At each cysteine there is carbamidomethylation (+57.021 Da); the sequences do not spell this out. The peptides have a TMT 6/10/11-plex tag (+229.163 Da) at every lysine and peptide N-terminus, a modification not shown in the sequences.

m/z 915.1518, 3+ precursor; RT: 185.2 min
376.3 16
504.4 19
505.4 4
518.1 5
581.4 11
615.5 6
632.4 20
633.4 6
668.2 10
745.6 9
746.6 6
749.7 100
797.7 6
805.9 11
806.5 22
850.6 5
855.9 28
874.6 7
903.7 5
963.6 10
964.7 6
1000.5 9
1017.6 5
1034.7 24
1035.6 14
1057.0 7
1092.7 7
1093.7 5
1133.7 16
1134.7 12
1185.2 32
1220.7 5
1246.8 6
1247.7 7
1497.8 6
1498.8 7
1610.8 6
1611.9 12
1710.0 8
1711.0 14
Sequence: YSTPATLEQNYIVCELQQK
Assignment confidence: near certain, 99%
Molecular formula: C116[13C]8H197N27[15N]2O38S
Theoretical neutral mass: 2742.4304 Da
Mass error: +1.2 ppm
Matched intensity: 78%
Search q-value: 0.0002
Protein: Probable ATP-dependent RNA helicase DDX10 (DDX10, Q13206)
Location: 282-300
Taxon: Homo sapiens
Precursor neutral mass: 2742.434 Da
Order taken from the database: Y1-T3, P4-T6
Annotated peaks:
749.7	b11^2
855.9	b13^2
1034.7	y6
632.4	y3
504.4	y2
376.3	y1
1133.7	y7
1035.6	y6 iso1
1134.7	y7 iso1
581.4	b3
805.9	b12^2
963.6	b7
668.2	b10^2
745.6	y4
1710.0	b13
1092.7	b8
1498.8	b11 iso1
874.6	y5
1497.8	b11
1610.8	b12
964.7	b7 iso1
615.5	y3-17
1246.8	y8
633.4	y3 iso1
746.6	y4 iso1
1220.7	b9
1017.6	y6-17
518.1	y6^2
850.6	b6
1093.7	b8 iso1
505.4	y2 iso1

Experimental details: The sample analysed here came from Homo sapiens. Conditions of this sample: run type: fraction series; strain: Jurkat; material: cells; health: T-cell acute lymphoblastic leukemia cell line; time: 4 hours; tmt channels: vehicle (DMSO) x3, ALV1 1 µM, ALV2 1 µM; fraction: 24. The protease used was trypsin. Instrument and fragmentation method: Orbitrap Fusion Lumos, CID. Fragment masses are of low resolution, good to about 0.5 m/z.